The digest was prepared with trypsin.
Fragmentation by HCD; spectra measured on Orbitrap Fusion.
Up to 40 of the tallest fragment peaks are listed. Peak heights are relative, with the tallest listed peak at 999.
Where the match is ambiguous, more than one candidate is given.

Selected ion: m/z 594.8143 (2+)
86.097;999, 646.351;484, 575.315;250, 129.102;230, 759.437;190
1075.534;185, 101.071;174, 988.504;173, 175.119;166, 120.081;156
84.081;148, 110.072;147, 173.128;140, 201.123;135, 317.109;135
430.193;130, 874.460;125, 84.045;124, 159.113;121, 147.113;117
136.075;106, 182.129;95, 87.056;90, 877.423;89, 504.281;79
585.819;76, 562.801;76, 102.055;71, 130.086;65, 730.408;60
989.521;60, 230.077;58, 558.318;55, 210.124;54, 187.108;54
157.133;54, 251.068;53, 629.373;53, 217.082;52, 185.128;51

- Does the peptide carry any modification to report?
  No.

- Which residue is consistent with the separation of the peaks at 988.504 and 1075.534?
  The two peaks differ by 87.030; this matches serine (S), residue mass 87.032.

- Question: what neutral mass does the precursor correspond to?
  1187.614 Da, i.e. (m/z − 1.00728) × 2.

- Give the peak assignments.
  E-H2O immonium (84.05) | L/I immonium (86.10) | N immonium (87.06) | E immonium (102.06) | int LA-CO (157.13) | a2 (173.13) | y1 (175.12) | int LA (185.13) | b2 (201.12) | int ND (230.08) | int SND (317.11) | b4 (430.19) | y4 (504.28) | y5 (575.32) | y6 (646.35) | y7 (759.44) | y8 (874.46) | y9 (988.50) | y10 (1075.53)

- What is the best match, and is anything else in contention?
  ISNDLAATVER, 99%

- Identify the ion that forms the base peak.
  m/z 86.097 corresponds to L/I immonium, i.e. the immonium ion of leucine or isoleucine.

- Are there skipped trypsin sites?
  The peptide contains none.

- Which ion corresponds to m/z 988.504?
  Peak m/z 988.504 -> y9: the last 9 residues (NDLAATVER), charge 1+.